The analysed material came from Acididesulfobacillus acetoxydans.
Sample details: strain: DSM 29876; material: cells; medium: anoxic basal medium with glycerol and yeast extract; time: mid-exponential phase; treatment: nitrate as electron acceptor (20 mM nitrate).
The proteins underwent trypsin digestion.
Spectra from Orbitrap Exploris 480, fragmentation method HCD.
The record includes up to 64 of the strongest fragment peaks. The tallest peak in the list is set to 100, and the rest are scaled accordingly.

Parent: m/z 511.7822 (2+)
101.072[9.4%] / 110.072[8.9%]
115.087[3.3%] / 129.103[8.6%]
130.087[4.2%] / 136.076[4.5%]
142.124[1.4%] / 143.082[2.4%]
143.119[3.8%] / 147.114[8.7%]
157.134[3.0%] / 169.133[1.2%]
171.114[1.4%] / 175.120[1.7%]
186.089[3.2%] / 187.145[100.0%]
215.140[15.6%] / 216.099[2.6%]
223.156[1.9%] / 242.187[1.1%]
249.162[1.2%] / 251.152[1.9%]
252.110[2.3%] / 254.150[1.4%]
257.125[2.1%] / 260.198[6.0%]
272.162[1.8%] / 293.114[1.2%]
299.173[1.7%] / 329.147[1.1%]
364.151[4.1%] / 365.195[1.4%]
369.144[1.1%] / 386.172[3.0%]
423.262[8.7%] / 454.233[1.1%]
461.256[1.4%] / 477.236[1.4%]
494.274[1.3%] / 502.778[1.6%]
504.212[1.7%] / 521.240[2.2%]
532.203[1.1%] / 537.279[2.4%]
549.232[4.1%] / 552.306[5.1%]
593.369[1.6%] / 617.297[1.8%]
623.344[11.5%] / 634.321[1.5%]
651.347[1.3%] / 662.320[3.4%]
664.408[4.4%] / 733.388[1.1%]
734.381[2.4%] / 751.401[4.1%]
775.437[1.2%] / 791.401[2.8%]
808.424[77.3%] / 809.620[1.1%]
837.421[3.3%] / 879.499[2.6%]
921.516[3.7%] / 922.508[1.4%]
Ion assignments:
ion	m/z
y(1)	147.11
y(2)	260.20
y(3)	423.26
y(4)	552.31
y(5)	623.34
y(6)	751.40
y(7)	808.42
y(8)	921.52
y(8)^2	461.26
b(2)	215.14
b(3)	272.16
y(1)-H2O	129.10
y(1)-NH3	130.09
y(2)-H2O	242.19
y(6)-H2O	733.39
y(6)-NH3	734.38
y(7)-NH3	791.40
b(3)-H2O	254.15
b(5)-NH3	454.23
a(2)	187.15
precursor-H2O^2	502.78
internal LG-CO	143.12
internal LG	171.11
internal GQ	186.09
internal GQA	257.13
internal EY	293.11
internal LGQ	299.17
internal QAE	329.15
internal AEY	364.15
internal GQAE	386.17
internal AEYL	477.24
immonium Q	101.07
immonium Y	136.08
Candidate: TLGQAEYLK (confidence 99%)
Matched intensity: 81%; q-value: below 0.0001; Precursor neutral mass: 1021.550 Da; Order taken from the database: none